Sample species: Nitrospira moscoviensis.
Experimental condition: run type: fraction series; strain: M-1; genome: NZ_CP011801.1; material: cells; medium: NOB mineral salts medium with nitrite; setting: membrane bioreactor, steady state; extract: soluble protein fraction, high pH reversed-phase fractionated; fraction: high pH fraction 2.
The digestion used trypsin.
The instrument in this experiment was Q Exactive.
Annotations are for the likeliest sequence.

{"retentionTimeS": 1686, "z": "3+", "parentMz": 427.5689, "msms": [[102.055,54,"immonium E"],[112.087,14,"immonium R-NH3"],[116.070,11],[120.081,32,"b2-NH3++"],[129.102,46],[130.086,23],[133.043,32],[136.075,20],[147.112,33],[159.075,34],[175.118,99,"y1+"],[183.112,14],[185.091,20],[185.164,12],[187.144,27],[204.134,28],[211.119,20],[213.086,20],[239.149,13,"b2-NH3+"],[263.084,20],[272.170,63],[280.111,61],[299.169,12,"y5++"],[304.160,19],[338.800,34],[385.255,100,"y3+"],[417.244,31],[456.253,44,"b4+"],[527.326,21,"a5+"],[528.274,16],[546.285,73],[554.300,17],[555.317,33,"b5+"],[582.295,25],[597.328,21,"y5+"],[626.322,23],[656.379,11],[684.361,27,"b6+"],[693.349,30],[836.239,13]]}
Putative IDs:
  VREAVEPDPLR - very high, 99%
Modified residues: none
Calculated monoisotopic mass: 1279.6884 Da
Intensity explained: 38%
Bonds covered: 5 of 10
Protein: Glycosyltransferase RgtA/B/C/D-like domain-containing protein (NITMOv2_3375, A0A0K2GGM0)
Taxon: Nitrospira moscoviensis
Measured neutral mass: 1279.685 Da